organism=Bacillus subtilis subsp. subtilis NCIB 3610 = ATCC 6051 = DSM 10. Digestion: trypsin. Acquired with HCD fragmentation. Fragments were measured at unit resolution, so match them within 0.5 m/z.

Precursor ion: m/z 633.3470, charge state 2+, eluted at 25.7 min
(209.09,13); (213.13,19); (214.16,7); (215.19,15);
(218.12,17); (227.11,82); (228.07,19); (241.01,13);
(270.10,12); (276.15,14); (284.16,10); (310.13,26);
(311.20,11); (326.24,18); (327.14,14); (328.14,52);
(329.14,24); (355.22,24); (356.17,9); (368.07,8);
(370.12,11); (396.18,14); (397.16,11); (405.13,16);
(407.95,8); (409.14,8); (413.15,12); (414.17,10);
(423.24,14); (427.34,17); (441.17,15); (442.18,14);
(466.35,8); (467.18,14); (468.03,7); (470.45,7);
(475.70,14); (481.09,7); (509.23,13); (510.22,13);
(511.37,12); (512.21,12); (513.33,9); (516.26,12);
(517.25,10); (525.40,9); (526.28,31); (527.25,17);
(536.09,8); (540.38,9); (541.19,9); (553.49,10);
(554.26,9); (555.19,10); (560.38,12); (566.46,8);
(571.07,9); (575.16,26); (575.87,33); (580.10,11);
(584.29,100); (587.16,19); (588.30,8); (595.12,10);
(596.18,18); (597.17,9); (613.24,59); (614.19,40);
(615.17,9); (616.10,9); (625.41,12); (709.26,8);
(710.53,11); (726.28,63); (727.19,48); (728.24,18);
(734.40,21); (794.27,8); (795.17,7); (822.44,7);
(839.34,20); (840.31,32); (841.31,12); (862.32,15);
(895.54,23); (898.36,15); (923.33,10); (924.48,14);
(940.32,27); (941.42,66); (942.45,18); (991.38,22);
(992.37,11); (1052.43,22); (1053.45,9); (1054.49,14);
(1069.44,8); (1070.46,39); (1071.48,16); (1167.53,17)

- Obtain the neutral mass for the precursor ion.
  The value is 1264.679 Da, the product of (m/z − 1.00728) and 2.

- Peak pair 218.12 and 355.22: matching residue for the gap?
  The gap is 137.10, which matches histidine (H), residue mass 137.06.

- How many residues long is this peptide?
  It contains 12 residues.

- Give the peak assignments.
  218.12	y2
326.24	b3
355.22	y3
427.34	b4
526.28	y5
540.38	b5
584.29	y11++
613.24	y6
726.28	y7
822.44	y8-NH3
839.34	y8
940.32	y9
1069.44	y10

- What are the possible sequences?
  VPETLLSGNHAK
Confidence: 0.99

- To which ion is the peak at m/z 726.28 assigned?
  Ion y7 is the peak at m/z 726.28: the last 7 residues (LSGNHAK), charge 1+.

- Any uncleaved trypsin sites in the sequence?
  No missed cleavages.

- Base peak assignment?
  Assignment for m/z 584.29: y11++, i.e. the last 11 residues (PETLLSGNHAK), charge 2+.

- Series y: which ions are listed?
  y2, y3, y5, y6, y7, y8, y9, y10 and y11.